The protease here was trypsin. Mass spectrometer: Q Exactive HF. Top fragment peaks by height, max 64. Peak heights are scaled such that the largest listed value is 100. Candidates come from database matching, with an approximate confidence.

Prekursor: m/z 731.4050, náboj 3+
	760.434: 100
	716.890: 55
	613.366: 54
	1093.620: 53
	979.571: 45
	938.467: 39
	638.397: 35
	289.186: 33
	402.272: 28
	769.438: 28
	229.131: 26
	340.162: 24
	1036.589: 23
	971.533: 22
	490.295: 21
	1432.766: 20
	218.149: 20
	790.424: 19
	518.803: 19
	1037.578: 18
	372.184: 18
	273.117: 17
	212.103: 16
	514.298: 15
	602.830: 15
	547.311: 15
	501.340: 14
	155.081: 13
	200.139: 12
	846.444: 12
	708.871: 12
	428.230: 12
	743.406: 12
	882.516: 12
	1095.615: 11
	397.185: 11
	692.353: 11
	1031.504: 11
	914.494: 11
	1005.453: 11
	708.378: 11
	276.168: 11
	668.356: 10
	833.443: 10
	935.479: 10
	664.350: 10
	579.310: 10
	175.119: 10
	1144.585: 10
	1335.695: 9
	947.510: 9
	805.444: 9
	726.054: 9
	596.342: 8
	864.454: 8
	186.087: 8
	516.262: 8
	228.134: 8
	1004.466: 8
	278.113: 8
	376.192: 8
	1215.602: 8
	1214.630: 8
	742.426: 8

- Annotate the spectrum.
  internal-PG: 155.081
internal-GQ: 186.087
y2-H2O: 200.139
internal-PGG: 212.103
y2: 218.149
internal-LN: 228.134
internal-NSA: 273.117
y3: 289.186
internal-PGGQ: 340.162
internal-NSAV: 372.184
internal-PGGQG: 397.185
y4: 402.272
y9^2: 490.295
y5: 501.340
b5: 514.298
y10^2: 518.803
y11^2: 547.311
b6-NH3: 596.342
y12-NH3^2: 602.830
b6: 613.366
y6: 638.397
y14^2: 668.356
y15-NH3^2: 708.378
y15^2: 716.890
b7-H2O: 742.426
b7-NH3: 743.406
b7: 760.434
y7: 769.438
y16^2: 790.424
b17^2: 846.444
y8: 882.516
b9: 914.494
b10: 971.533
y9: 979.571
y10: 1036.589
y11: 1093.620
y14: 1335.695
y15: 1432.766

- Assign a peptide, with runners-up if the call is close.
  - KLNSAVFPGGQGGPLMHVIAAK: confident

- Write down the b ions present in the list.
  b5, b6, b7, b9, b10 and b17.

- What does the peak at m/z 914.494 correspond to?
  The peak at m/z 914.494 is b9: the first 9 residues (KLNSAVFPG), charge 1+.

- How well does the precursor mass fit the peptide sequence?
  The calculated value is m/z 731.4051, and the resulting error is -0.2 ppm.